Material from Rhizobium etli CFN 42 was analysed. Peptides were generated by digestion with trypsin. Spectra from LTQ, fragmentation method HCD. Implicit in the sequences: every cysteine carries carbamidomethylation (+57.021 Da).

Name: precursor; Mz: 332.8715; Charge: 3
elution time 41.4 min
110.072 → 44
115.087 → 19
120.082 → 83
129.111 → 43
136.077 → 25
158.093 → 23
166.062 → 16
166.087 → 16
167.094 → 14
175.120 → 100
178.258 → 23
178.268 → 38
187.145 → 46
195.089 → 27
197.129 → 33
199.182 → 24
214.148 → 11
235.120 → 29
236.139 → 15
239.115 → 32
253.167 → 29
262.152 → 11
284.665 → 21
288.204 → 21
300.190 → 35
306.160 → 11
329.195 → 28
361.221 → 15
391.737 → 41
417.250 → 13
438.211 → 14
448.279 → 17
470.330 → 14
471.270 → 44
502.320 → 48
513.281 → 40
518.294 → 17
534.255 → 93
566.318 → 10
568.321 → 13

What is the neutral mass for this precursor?
995.593 Da, which is the difference m/z − 1.00728 multiplied by 3.

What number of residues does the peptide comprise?
Length: 9 residues.

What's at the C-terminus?
Arginine, R.

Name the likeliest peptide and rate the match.
TLIRPPSGR
Posterior probability: 0.95

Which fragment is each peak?
y1 175.120; y5 513.281; y7 2+ 391.737; y8 2+ 448.279; y1-NH3 158.093; b2-H2O 197.129; a2 187.145

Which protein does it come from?
ATP-binding protein (RHE_CH01181, Q2KB00), residues 386 to 394.

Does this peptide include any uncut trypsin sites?
No, none.

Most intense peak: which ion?
The ion at m/z 175.120 is y1, corresponding to the last residue (R), charge 1+.